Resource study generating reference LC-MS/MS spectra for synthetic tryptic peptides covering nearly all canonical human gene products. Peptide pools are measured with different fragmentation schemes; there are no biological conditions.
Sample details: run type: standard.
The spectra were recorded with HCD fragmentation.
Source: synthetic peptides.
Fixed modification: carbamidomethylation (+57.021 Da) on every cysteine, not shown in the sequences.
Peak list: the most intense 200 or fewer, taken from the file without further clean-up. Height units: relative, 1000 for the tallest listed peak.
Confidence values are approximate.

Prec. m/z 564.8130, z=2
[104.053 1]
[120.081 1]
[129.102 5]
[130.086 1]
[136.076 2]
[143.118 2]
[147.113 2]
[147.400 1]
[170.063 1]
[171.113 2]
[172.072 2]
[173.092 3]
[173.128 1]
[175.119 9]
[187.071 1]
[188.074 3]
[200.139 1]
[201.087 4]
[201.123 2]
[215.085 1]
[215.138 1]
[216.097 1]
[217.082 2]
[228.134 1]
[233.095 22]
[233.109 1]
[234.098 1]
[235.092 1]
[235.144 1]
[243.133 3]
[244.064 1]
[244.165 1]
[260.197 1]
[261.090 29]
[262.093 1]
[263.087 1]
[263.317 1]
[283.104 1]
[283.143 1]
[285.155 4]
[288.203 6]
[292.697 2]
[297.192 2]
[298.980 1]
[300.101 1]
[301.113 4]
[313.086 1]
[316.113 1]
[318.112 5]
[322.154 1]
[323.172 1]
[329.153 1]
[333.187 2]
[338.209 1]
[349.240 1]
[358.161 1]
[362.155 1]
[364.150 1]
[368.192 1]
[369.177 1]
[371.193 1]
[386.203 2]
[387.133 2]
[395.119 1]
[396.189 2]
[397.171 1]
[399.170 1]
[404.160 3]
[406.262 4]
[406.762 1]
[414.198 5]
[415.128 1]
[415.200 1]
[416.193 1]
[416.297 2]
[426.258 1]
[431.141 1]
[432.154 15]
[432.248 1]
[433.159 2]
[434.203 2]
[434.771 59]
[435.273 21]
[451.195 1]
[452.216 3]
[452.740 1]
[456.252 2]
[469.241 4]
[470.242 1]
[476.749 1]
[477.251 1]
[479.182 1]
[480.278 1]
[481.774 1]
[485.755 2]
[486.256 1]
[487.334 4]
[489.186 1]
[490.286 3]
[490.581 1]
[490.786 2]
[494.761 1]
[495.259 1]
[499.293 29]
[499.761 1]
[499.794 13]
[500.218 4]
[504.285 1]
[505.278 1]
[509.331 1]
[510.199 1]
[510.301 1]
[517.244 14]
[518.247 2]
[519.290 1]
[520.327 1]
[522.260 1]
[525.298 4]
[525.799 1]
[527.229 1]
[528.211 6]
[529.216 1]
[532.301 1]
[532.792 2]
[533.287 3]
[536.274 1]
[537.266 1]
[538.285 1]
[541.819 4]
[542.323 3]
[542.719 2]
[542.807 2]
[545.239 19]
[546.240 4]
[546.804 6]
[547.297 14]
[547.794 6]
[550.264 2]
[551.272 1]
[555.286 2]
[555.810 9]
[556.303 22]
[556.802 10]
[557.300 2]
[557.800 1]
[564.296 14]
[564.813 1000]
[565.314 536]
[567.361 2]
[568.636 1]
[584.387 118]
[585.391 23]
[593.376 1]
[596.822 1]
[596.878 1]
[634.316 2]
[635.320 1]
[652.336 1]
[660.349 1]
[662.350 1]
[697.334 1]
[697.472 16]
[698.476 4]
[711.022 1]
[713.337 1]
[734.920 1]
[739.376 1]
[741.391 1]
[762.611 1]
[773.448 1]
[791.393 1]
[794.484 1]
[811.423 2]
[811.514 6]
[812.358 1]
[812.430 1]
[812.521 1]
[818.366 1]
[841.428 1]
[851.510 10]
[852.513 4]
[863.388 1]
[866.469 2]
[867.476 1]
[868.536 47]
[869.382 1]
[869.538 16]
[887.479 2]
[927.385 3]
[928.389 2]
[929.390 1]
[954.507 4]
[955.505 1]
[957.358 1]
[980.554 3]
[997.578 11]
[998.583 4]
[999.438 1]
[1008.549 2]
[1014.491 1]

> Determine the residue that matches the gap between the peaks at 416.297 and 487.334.
Observed 71.037, residue mass 71.037, matched to alanine (A).

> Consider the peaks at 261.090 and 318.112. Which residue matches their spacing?
Subtraction gives 57.022, which matches the residue mass of glycine (G) (57.021).

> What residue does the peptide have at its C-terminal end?
Arginine, R.

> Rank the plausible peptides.
MEGNLPAKLR [99%]

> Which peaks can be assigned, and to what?
ion	m/z
y1 +R	175.119
y2 +L	288.203
y3 +K	416.297
y4 +A	487.334
y5 +P	584.387
y5++	292.697
y6 +L	697.472
y6++	349.240
y7 +N	811.514
y7++	406.262
y8 +G	868.536
y8++	434.771
y9 +E	997.578
y9++	499.293
b2 +ME	261.090
b3 +G	318.112
b4 +N	432.154
b5 +L	545.239
b8 +PAK	841.428
b9 +L	954.507
y5-NH3	567.361
y7-NH3	794.484
y8-NH3	851.510
y8-NH3++	426.258
y9-NH3	980.554
y9-H2O++	490.286
b3-H2O	300.101
b4-NH3	415.128
b5-H2O	527.229
b5-NH3	528.211
b9-NH3++	469.241
a2	233.095
a4	404.160
a5	517.244
precursor-H2O++	555.810
precursor-NH3++	556.303
precursor++	564.813
internal GN	172.072
internal EG	187.071
internal AK	200.139
internal NL	228.134
internal EGN-H2O	283.104
internal GNL	285.155
internal PAK	297.192
internal EGN	301.113
internal EGNL	414.198
M immonium	104.053
a2 iso1	234.098
b2 iso1	262.093
y7++ iso1	406.762
internal EGNL iso1	415.200
b4 iso1	433.159
y8++ iso1	435.273
y9-H2O++ iso1	490.786
y9++ iso1	499.794
a5 iso1	518.247
b5-NH3 iso1	529.216
b5 iso1	546.240
precursor-NH3++ iso1	556.802
precursor-NH3++ iso2	557.300
precursor-NH3++ iso3	557.800
precursor++ iso1	565.314
y5 iso1	585.391
y6 iso1	698.476
y7 iso1	812.521
y8-NH3 iso1	852.513
y8 iso1	869.538
b9 iso1	955.505
y9 iso1	998.583

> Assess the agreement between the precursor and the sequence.
Theoretical m/z = 564.8133, thus error = -0.6 ppm.

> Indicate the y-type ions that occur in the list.
y1, y2, y3, y4, y5, y6, y7, y8 and y9.

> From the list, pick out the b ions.
b2, b3, b4, b5, b8 and b9.

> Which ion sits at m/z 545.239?
mz=545.239; ion=b5; description=the first 5 residues (MEGNL), charge 1+